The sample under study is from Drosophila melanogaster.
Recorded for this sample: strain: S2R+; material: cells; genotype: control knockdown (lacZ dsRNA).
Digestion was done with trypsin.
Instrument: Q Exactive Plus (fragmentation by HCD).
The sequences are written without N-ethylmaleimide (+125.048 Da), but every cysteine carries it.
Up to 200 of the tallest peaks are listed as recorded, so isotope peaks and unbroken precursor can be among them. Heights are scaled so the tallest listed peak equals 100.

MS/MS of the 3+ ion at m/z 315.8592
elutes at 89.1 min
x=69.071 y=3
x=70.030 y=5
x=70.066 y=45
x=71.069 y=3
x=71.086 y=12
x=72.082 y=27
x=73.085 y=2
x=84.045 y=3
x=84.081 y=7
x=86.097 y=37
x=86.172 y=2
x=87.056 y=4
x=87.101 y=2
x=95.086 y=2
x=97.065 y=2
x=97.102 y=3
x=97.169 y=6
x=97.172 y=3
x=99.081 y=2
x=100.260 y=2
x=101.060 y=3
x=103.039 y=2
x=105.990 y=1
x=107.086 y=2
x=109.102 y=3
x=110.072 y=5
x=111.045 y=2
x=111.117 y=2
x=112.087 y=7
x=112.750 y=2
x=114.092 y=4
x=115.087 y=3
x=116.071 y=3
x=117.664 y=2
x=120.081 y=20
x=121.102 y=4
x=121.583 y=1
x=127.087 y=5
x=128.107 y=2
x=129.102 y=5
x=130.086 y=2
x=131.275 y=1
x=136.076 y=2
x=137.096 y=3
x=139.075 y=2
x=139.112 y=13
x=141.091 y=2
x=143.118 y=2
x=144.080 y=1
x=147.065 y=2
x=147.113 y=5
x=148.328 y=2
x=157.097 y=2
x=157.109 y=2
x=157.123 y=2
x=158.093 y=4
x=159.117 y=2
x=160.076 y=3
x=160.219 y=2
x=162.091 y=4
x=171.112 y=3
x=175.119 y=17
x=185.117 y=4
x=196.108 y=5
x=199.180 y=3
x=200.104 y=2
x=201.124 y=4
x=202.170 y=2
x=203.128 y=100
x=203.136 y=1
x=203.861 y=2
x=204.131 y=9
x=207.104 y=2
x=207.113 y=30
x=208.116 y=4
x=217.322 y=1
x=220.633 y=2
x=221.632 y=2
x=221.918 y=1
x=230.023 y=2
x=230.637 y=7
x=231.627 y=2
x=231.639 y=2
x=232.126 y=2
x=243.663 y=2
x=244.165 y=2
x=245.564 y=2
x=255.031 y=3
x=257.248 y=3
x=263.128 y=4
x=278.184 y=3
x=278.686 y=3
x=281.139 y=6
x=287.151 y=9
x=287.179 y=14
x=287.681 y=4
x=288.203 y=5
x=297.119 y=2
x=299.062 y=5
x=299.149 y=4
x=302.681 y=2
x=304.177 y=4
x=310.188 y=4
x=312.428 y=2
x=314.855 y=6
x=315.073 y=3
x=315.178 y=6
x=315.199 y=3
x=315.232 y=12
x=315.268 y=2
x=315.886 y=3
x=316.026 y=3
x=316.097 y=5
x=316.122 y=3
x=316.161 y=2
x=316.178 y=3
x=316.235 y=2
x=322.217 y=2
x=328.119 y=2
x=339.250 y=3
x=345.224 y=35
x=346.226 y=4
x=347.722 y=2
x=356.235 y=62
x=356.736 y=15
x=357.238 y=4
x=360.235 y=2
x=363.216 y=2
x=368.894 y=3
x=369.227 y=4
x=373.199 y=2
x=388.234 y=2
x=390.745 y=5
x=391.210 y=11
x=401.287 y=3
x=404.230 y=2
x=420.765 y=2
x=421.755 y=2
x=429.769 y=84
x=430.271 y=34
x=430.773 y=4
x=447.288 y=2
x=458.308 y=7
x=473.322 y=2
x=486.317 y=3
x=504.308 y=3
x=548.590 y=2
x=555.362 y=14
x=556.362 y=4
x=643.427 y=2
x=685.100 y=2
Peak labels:
mz,ion
70.066,immonium P
71.069,immonium P 13C
86.097,immonium L/I
87.101,immonium L/I 13C
112.087,immonium R-NH3
120.081,immonium F
143.118,LG-CO internal
157.109,y1-H2O+
158.093,y1-NH3+
171.112,LG internal
175.119,y1+
196.108,b3++
207.113,a2+
208.116,a2+ 13C
278.184,y5++
288.203,y2+
304.177,FR internal
345.224,y3+
346.226,y3+ 13C
347.722,y6-NH3++
356.235,y6++
356.736,y6++ 13C
357.238,y6++ 13C2
363.216,a3+
373.199,b3-H2O+
391.210,b3+
429.769,y7++
430.271,y7++ 13C
430.773,y7++ 13C2
458.308,y4+
555.362,y5+
556.362,y5+ 13C
Peptide call: SFRPLGLR 99%
Chemical formula: C43H72N14O10
Calculated mass: 944.5556 Da
Protein match: G9a, isoform B (G9a, M9PGH7)
Precursor neutral mass: 944.556 Da